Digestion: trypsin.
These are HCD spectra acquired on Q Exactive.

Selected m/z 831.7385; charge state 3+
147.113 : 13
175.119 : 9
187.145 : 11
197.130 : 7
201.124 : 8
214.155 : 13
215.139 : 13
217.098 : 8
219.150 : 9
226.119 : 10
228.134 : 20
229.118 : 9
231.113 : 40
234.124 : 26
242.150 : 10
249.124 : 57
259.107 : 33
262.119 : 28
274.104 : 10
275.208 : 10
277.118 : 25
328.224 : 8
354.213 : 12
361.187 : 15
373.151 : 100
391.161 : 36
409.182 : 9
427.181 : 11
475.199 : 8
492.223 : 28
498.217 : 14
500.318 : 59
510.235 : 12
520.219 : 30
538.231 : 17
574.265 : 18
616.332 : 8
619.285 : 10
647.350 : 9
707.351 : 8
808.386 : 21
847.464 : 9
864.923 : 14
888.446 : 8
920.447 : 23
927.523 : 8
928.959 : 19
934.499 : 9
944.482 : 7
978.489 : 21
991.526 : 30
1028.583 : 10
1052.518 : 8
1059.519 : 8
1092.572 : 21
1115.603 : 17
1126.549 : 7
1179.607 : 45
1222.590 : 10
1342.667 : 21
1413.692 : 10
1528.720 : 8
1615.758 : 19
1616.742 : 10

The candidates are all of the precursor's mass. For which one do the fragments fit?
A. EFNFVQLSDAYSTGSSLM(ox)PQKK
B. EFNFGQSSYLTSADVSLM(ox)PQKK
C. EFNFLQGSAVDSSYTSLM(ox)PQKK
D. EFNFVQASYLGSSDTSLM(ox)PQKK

The answer is A. Matching b and y ions: 21 for A, 9 for B, 9 for C and 11 for D.

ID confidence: confident
Annotated peaks:
* 147.113 = y1
* 201.124 = int. LS
* 226.119 = int. PQ
* 228.134 = int. VQ
* 234.124 = int. FN-CO
* 242.150 = y4-NH3^2
* 249.124 = a2
* 259.107 = b2-H2O
* 262.119 = int. FN
* 274.104 = int. SDA
* 275.208 = y2
* 277.118 = b2
* 354.213 = int. PQK
* 361.187 = int. NFV
* 373.151 = b3-H2O
* 391.161 = b3
* 500.318 = y4
* 510.235 = a4
* 520.219 = b4-H2O
* 538.231 = b4
* 619.285 = b5-H2O
* 647.350 = y5
* 707.351 = y13^2
* 808.386 = y15^2
* 847.464 = y7
* 864.923 = y16^2
* 920.447 = y17-NH3^2
* 927.523 = y9-CH4SO
* 928.959 = y17^2
* 934.499 = y8
* 978.489 = y18^2
* 991.526 = y9
* 1092.572 = y10
* 1115.603 = y11-CH4SO
* 1179.607 = y11
* 1342.667 = y12
* 1413.692 = y13
* 1528.720 = y14
* 1615.758 = y15